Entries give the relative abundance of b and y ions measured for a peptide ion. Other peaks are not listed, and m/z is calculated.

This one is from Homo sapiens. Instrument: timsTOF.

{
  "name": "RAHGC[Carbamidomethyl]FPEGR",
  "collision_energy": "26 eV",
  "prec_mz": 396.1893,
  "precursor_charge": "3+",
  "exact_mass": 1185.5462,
  "msms": [[361.183,100,"y(3)"],[365.204,51,"b(3)"],[422.226,75,"b(4)"],[458.236,68,"y(4)"],[582.257,79,"b(5)"],[605.304,51,"y(5)"],[729.325,64,"b(6)"],[765.335,68,"y(6)"],[822.356,32,"y(7)"]]
}

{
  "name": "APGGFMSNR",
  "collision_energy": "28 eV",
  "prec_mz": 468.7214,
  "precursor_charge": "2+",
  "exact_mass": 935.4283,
  "msms": [[289.162,71,"y(2)"],[376.194,30,"y(3)"],[507.234,58,"y(4)"],[654.303,30,"y(5)"],[711.324,38,"y(6)"],[762.324,31,"b(8)"],[768.346,100,"y(7)"],[865.398,37,"y(8)"]]
}

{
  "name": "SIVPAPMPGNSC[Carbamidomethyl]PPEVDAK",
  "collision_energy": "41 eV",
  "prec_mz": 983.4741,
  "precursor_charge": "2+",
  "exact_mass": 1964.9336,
  "msms": [[300.192,100,"b(3)"],[333.177,30,"y(3)"],[397.245,36,"b(4)"],[468.282,81,"b(5)"],[696.375,65,"b(7)"],[755.393,35,"y(7)"],[793.428,29,"b(8)"],[1270.573,41,"y(12)"],[1498.667,24,"y(14)"]]
}

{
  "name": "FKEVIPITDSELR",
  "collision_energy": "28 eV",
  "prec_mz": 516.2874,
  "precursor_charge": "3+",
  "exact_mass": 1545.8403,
  "msms": [[276.171,18,"b(2)"],[288.203,65,"y(2)"],[357.713,100,"b(6)(2+)"],[405.213,54,"b(3)"],[417.246,74,"y(3)"],[464.779,82,"b(8)(2+)"],[504.278,52,"y(4)"],[504.282,72,"b(4)"],[617.366,74,"b(5)"],[619.305,56,"y(5)"],[686.872,57,"b(12)(2+)"],[714.419,74,"b(6)"],[720.352,63,"y(6)"],[827.503,54,"b(7)"],[833.436,29,"y(7)"],[930.489,23,"y(8)"]]
}

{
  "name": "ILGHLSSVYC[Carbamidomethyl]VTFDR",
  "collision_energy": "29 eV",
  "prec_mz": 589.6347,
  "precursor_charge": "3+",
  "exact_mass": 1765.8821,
  "msms": [[284.197,26,"b(3)"],[290.146,22,"y(2)"],[399.184,38,"y(6)(2+)"],[404.240,7,"b(8)(2+)"],[421.256,14,"b(4)"],[437.214,44,"y(3)"],[480.716,43,"y(7)(2+)"],[534.340,31,"b(5)"],[538.262,100,"y(4)"],[565.787,25,"b(10)(2+)"],[621.372,19,"b(6)"],[637.330,45,"y(5)"],[673.824,30,"y(11)(2+)"],[708.404,42,"b(7)"],[742.354,30,"y(12)(2+)"],[797.361,40,"y(6)"],[807.472,19,"b(8)"],[960.424,34,"y(7)"],[970.536,14,"b(9)"],[1130.566,24,"b(10)"],[1146.525,28,"y(9)"]]
}

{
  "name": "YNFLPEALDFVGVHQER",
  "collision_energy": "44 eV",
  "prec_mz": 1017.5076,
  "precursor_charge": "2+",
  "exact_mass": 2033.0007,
  "msms": [[278.114,37,"b(2)"],[425.182,100,"b(3)"],[432.220,33,"y(3)"],[538.266,49,"b(4)"],[569.279,62,"y(4)"],[668.347,55,"y(5)"],[725.369,38,"y(6)"],[764.361,28,"b(6)"],[824.437,41,"y(7)"],[835.398,32,"b(7)"],[948.483,24,"b(8)"],[971.506,25,"y(8)"],[1063.510,22,"b(9)"],[1086.533,31,"y(9)"],[1199.617,20,"y(10)"],[1210.578,16,"b(10)"],[1270.654,40,"y(11)"],[1496.749,49,"y(13)"]]
}

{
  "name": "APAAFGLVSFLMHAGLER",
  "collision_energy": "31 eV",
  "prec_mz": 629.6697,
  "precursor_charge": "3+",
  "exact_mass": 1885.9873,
  "msms": [[304.162,23,"y(2)"],[545.304,43,"y(5)"],[686.874,32,"y(12)(2+)"],[715.385,98,"y(13)(2+)"],[788.919,99,"y(14)(2+)"],[824.437,49,"y(15)(2+)"],[926.488,56,"y(8)"],[1073.556,100,"y(9)"],[1160.588,70,"y(10)"]]
}

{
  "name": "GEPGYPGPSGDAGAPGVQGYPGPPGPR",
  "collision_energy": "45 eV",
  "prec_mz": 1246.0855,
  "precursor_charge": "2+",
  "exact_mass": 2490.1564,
  "msms": [[504.209,56,"b(5)"],[677.373,29,"y(7)"],[842.368,51,"b(9)"],[1014.416,41,"b(11)"],[1025.516,100,"y(10)"],[1213.512,75,"b(14)"],[1278.659,43,"y(13)"],[1477.755,45,"y(16)"]]
}

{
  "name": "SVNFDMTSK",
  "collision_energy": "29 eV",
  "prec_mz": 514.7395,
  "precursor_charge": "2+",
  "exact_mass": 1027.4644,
  "msms": [[234.145,6,"y(2)"],[301.151,10,"b(3)"],[335.193,13,"y(3)"],[448.219,5,"b(4)"],[466.233,14,"y(4)"],[563.246,10,"b(5)"],[581.260,30,"y(5)"],[728.328,31,"y(6)"],[842.371,100,"y(7)"],[941.440,5,"y(8)"]]
}

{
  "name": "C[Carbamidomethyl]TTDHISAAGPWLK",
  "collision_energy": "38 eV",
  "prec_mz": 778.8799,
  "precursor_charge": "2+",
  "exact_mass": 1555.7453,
  "msms": [[260.197,100,"y(2)"],[262.086,87,"b(2)"],[478.160,76,"b(4)"],[600.350,74,"y(5)"],[615.219,82,"b(5)"],[728.303,91,"b(6)"],[829.457,77,"y(8)"],[886.372,94,"b(8)"],[942.541,74,"y(9)"],[957.409,69,"b(9)"],[1014.431,88,"b(10)"],[1295.674,59,"y(12)"],[1297.563,27,"b(12)"]]
}

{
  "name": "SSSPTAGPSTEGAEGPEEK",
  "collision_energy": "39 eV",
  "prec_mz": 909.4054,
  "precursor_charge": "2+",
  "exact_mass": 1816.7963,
  "msms": [[405.198,100,"y(3)"],[502.251,84,"y(4)"],[588.262,69,"b(7)"],[685.315,79,"b(8)"],[1130.496,72,"b(13)"],[1230.548,43,"y(12)"],[1287.570,35,"y(13)"],[1316.560,50,"b(15)"]]
}

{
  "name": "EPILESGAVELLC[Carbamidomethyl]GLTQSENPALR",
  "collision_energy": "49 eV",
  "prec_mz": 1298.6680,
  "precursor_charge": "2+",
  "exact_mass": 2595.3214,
  "msms": [[456.293,100,"y(4)"],[570.336,56,"y(5)"],[582.313,77,"b(5)"],[669.345,41,"b(6)"],[786.410,31,"y(7)"],[896.472,20,"b(9)"],[1015.517,45,"y(9)"],[1128.601,51,"y(10)"],[1138.599,40,"b(11)"],[1185.622,41,"y(11)"],[1251.683,85,"b(12)"],[1411.714,42,"b(13)"],[1571.821,41,"y(14)"]]
}

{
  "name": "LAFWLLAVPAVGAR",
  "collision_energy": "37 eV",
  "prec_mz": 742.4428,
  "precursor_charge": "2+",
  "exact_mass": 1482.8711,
  "msms": [[332.197,58,"b(3)"],[518.276,22,"b(4)"],[570.336,27,"y(6)"],[631.360,100,"b(5)"],[740.441,44,"y(8)"],[744.444,38,"b(6)"],[853.525,11,"y(9)"],[966.609,21,"y(10)"]]
}